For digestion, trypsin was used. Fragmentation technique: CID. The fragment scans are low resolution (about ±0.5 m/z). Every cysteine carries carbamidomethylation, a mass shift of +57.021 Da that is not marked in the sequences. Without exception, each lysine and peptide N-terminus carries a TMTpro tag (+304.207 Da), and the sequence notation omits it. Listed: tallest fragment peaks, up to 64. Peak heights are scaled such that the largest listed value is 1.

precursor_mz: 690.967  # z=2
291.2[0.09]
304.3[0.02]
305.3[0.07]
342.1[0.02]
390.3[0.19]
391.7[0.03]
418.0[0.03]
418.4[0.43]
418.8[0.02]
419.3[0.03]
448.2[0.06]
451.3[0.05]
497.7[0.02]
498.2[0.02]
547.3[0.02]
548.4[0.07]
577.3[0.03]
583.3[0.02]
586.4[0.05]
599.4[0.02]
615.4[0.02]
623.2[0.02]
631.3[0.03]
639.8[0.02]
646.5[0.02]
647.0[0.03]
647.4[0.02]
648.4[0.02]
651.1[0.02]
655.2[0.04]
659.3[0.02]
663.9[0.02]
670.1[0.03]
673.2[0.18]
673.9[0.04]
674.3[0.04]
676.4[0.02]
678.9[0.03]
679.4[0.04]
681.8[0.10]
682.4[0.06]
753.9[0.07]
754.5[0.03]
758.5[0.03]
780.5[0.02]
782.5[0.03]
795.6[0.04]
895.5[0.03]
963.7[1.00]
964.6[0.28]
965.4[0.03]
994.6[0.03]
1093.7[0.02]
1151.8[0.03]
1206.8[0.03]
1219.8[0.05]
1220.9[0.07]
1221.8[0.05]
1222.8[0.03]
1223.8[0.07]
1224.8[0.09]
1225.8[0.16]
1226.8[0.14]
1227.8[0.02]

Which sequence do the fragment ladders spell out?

A precursor at m/z 690.967 with charge 2+ means a neutral mass of 1379.919 Da.

Take water plus a proton (19.018) as the start and read the y series from the C-terminus:
y? 599.4: +580.4 = a gap that this step does not resolve
y? 795.6: +196.2 = a gap that fits P + V (order open)
y? 963.7: +168.1 = a gap that fits A + P (order open)
From the last y ion to the whole peptide (MH+): 417.2 = L/I with the terminal +304.21

From a start of one proton (1.007), the b ions read from the N-terminal end:
b1 418.4: +417.4 = L/I with the terminal +304.21
b3 586.4: +168.0 = a gap that fits A + P (order open)
b5 782.5: +196.1 = a gap that fits P + V (order open)
b6 895.5: +113.0 = L/I
b7 994.6: +99.1 = V
b8 1093.7: +99.1 = V
b9 1206.8: +113.1 = L/I
Step from the last b ion to MH+ less water: 156.1 = R

Result: L[gap 168.0][gap 196.1]LVVLR, incomplete where a mass is shown. Leu and Ile weigh the same, so both are written L.

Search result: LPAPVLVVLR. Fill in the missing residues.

Gap 168.0 -> PA (168.090)
Gap 196.1 -> PV (196.121)
Its calculated mass is 1379.919 Da, and the precursor gives 1379.919.

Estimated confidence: confident
Annotation: a(1) 390.3 | b(1) 418.4 | b(3) 586.4 | y(5) 599.4 | precursor-H2O 2+ 681.8 | b(5) 782.5 | y(7) 795.6 | b(6) 895.5 | y(9) 963.7 | y(9) iso1 964.6 | b(7) 994.6 | b(8) 1093.7 | b(9) 1206.8